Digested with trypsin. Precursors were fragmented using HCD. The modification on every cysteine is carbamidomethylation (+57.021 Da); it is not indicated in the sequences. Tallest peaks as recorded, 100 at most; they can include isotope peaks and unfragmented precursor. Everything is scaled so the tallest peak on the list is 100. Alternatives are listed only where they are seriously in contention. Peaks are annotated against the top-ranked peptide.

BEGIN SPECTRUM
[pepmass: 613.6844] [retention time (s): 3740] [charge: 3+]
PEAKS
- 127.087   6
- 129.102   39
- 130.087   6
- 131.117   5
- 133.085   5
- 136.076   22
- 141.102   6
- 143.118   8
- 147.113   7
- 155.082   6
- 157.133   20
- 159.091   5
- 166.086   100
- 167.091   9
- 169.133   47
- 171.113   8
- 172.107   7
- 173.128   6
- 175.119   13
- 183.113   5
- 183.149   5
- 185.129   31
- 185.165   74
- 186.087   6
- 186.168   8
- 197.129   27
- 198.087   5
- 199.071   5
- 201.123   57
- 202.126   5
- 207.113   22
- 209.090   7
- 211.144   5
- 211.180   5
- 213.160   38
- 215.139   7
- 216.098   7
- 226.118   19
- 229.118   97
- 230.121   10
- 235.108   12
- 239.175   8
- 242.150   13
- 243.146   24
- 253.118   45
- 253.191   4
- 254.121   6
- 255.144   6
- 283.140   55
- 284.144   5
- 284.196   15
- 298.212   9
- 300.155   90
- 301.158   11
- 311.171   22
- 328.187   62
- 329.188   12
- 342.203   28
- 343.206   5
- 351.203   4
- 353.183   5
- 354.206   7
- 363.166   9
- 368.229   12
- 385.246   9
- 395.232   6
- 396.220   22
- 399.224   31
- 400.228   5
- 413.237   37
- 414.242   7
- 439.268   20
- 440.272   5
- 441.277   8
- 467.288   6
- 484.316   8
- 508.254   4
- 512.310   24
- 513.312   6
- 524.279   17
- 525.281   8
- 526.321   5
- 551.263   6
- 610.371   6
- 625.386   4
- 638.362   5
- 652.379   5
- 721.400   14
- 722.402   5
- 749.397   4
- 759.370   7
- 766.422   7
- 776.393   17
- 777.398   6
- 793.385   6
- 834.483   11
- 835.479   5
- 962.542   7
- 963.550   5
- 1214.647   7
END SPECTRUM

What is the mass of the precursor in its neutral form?
Subtract 1.00728 from the m/z and multiply the result by 3: 1838.031 Da.

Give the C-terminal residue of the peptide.
It is phenylalanine (F).

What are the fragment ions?
166.086 is y1, 167.091 is y1 M+1, 185.165 is a2, 186.168 is a2 M+1, 213.160 is b2, 235.108 is y2-H2O, 253.118 is y2, 254.121 is y2 M+1, 283.140 is internal PGQ, 284.144 is internal PGQ M+1, 298.212 is internal LAI, 300.155 is internal DLA, 301.158 is internal DLA M+1, 311.171 is internal PVN, 328.187 is b3, 329.188 is b3 M+1, 342.203 is internal LDL, 343.206 is internal LDL M+1, 363.166 is y3-H2O, 413.237 is internal LDLA, 414.242 is internal LDLA M+1, 439.268 is internal PVNK, 440.272 is internal PVNK M+1, 441.277 is b4, 484.316 is a5, 512.310 is b5, 513.312 is b5 M+1, 524.279 is internal PGQLQ, 525.281 is internal PGQLQ M+1, 625.386 is b6, 759.370 is y7-NH3, 776.393 is y7, 777.398 is y7 M+1, 1214.647 is y11

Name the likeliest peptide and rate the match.
VLDLAIPVNKPGQLQSF
Probability: 99%
Competing matches: none found